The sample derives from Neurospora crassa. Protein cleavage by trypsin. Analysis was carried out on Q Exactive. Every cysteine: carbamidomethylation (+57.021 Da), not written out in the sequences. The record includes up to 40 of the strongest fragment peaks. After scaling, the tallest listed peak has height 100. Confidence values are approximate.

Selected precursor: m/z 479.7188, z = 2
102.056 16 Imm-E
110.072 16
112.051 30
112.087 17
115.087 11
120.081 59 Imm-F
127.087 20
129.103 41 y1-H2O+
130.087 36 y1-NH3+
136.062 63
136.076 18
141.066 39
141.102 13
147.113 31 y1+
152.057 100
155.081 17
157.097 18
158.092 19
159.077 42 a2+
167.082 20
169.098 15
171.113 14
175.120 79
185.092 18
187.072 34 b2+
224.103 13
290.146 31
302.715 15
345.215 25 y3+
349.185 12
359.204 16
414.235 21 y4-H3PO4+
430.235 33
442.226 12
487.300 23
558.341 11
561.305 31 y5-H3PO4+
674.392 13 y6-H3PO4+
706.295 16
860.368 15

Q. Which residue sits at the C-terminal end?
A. Lysine, written K.

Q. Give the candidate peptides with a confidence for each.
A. GELFS(ph)PTK (almost certain, 99%)

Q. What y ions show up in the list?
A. y1 and y3.

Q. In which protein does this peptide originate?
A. Vacuolar import and degradation protein 27 (NCU09711, Q7S2R5), residues 483 to 490.